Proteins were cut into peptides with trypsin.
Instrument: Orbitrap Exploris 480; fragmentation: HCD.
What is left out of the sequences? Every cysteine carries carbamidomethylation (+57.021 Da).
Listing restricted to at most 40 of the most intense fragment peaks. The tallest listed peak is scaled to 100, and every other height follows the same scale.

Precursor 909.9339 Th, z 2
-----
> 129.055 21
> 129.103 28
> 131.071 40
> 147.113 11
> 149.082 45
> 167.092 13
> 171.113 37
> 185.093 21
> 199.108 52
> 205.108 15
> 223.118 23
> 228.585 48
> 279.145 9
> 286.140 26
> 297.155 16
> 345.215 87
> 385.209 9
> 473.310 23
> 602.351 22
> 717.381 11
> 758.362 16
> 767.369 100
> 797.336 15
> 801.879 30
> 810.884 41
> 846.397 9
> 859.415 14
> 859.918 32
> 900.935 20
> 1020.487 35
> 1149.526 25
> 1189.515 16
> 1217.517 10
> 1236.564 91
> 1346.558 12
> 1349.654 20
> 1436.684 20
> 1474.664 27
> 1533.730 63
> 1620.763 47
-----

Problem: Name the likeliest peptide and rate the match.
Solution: TPSPSLSESSEDEKPTK
Match confidence: 99%

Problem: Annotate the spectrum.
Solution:
129.103 y1-H2O
147.113 y1
171.113 a2
185.093 internal-PS
199.108 b2
286.140 b3
345.215 y3
385.209 internal-SPSL
473.310 y4
602.351 y5
717.381 y6
758.362 y14-H2O 2+
767.369 y14 2+
801.879 y15-H2O 2+
810.884 y15 2+
859.415 y16 2+
900.935 p-H2O 2+
1020.487 y9
1149.526 y10
1217.517 b12
1236.564 y11
1346.558 b13
1349.654 y12
1436.684 y13
1474.664 b14
1533.730 y14
1620.763 y15

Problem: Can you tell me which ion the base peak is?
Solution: m/z: 767.369 | Ion: y14 2+ | Description: the last 14 residues (PSLSESSEDEKPTK), charge 2+

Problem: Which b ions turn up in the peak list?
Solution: b2, b3, b12, b13 and b14.

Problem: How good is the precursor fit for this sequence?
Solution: Computed m/z 909.9338, giving +0.1 ppm error.